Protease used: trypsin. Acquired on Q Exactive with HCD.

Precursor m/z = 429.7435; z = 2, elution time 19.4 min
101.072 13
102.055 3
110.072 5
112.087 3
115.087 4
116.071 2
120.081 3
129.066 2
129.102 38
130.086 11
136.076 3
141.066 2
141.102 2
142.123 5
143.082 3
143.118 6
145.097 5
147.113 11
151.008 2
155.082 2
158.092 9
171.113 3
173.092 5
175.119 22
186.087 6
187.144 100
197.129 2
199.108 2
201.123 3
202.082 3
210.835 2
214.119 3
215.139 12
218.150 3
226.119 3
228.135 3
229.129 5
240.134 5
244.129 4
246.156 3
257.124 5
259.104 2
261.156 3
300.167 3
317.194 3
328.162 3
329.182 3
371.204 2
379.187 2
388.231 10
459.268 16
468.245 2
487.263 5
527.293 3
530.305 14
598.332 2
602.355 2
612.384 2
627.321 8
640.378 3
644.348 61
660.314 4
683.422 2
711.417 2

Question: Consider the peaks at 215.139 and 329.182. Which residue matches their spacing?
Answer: The gap amounts to 114.043; the matching residue is asparagine (N) at residue mass 114.043.

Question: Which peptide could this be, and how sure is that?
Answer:
#1 TINAAAAAR	99%

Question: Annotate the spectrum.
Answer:
| m/z | ion |
|---|---|
| 187.144 | a2 |
| 644.348 | y7 |
| 175.119 | y1 |
| 459.268 | y5 |
| 530.305 | y6 |
| 215.139 | b2 |
| 388.231 | y4 |
| 158.092 | y1-NH3 |
| 627.321 | y7-NH3 |
| 186.087 | int. NA |
| 229.129 | y2-NH3 |
| 257.124 | int. NAA |
| 115.087 | int. AA-CO |
| 329.182 | b3 |
| 300.167 | y3-NH3 |
| 143.082 | int. AA |
| 328.162 | int. NAAA |
| 214.119 | int. AAA |
| 317.194 | y3 |
| 228.135 | int. IN |
| 246.156 | y2 |
| 112.087 | imm. R-NH3 |
| 197.129 | b2-H2O |
| 371.204 | y4-NH3 |